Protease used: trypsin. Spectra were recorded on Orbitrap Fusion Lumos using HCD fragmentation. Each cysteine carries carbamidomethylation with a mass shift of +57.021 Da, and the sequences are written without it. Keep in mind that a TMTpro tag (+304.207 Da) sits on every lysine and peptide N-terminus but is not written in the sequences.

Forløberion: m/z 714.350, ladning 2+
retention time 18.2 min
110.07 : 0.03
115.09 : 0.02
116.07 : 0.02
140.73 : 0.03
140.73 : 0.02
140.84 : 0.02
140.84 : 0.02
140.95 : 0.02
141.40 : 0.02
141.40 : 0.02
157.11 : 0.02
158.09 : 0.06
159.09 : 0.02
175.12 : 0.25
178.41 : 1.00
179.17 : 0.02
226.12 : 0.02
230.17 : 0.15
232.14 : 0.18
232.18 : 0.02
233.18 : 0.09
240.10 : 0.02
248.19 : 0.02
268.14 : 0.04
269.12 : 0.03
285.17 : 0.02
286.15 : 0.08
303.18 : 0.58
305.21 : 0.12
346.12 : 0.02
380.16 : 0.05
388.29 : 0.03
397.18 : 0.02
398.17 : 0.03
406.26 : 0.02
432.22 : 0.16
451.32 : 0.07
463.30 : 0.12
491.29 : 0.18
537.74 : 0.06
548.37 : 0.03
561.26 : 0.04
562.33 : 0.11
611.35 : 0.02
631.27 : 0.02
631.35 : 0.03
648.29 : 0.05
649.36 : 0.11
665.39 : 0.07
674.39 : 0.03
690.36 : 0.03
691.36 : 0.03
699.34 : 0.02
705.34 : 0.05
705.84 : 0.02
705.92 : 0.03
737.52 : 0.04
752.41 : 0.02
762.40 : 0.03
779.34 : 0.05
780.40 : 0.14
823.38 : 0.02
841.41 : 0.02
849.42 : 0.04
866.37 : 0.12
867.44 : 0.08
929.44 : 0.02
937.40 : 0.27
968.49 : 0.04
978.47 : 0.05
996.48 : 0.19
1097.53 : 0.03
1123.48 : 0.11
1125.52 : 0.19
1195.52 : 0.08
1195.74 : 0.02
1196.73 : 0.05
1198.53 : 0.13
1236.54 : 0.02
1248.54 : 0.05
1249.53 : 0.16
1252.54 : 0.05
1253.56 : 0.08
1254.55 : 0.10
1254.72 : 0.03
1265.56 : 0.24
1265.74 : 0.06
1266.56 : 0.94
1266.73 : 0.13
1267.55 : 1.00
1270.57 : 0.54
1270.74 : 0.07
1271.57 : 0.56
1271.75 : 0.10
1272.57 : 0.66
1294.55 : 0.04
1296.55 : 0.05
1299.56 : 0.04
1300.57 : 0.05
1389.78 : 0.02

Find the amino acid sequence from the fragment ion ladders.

At charge 2+, a precursor m/z of 714.350 gives a neutral mass of 1426.685 Da.

Reading the y ions from the C-terminus, with water plus a proton (19.018) as the start:
y1 175.12: +156.10 = R
y2 303.18: +128.06 = Q
y3 432.22: +129.04 = E
y4 561.26: +129.04 = E
y5 648.29: +87.03 = S
y6 779.34: +131.05 = M
y7 866.37: +87.03 = S
y8 937.40: +71.03 = A
How far from the last y ion to MH+? 490.29 = W with the terminal +304.21

b ions, from the N-terminus, starting at a proton (1.007):
b1 491.29: +490.28 = W with the terminal +304.21
b2 562.33: +71.04 = A
b3 649.36: +87.03 = S
b4 780.40: +131.04 = M
b5 867.44: +87.04 = S
b6 996.48: +129.04 = E
b7 1125.52: +129.04 = E
Subtracting water and the last b ion from MH+: 284.16 = maybe Q + R; order not shown

The peptide matched here is WASMSEEQR; its mass is calculated as 1426.684 Da.

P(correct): 99%
Ions assigned: 157.11 is y1-H2O, 158.09 is y1-NH3, 159.09 is imm. W, 175.12 is y1, 285.17 is y2-H2O, 286.15 is y2-NH3, 303.18 is y2, 305.21 is cleaved tag, 346.12 is internal SEE, 432.22 is y3, 463.30 is a1, 491.29 is b1, 561.26 is y4, 562.33 is b2, 631.27 is y5-NH3, 631.35 is b3-H2O, 648.29 is y5, 649.36 is b3, 705.34 is precursor-H2O++, 705.84 is precursor-NH3++, 752.41 is a4, 762.40 is b4-H2O, 779.34 is y6, 780.40 is b4, 849.42 is b5-H2O, 866.37 is y7, 867.44 is b5, 937.40 is y8, 968.49 is a6, 978.47 is b6-H2O, 996.48 is b6, 1097.53 is a7, 1125.52 is b7, 1236.54 is b8-NH3